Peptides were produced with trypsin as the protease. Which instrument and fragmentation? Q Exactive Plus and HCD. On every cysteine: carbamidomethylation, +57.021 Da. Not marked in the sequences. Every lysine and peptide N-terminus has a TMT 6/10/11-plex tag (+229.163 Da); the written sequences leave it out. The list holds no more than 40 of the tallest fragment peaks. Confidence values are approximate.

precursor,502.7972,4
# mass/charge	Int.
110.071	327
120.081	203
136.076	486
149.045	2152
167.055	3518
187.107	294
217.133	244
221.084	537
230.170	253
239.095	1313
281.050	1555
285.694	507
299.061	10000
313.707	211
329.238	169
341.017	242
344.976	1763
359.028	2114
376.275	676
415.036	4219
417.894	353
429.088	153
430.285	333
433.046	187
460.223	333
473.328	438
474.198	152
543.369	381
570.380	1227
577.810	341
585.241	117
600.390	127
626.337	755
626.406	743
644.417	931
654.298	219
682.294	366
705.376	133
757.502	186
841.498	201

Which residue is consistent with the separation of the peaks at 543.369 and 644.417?
Gap 101.048: threonine (T), residue mass 101.048.

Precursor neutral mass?
In daltons, 2007.160, from (m/z − 1.00728) × 4.

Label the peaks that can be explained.
110.071 → Imm-H
120.081 → Imm-F
230.170 → intact tag
285.694 → y3++
329.238 → b1
376.275 → y1
417.894 → y9+++
430.285 → b2
473.328 → y2
543.369 → b3
570.380 → y3
577.810 → y8++
626.337 → y9++
626.406 → b4-H2O
644.417 → b4
757.502 → b5

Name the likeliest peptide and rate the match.
#1 VTLTLPFNDAHPPK 99%

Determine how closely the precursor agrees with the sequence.
The calculated value is m/z 502.7962, and the resulting error is +1.9 ppm.

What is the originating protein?
histidine kinase (E8L03_18390, A0ABX6NKW9), residues 437 to 450.

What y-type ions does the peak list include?
y1, y2, y3, y8 and y9.

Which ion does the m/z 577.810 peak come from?
The ion at m/z 577.810 is y8++, corresponding to the last 8 residues (FNDAHPPK), charge 2+.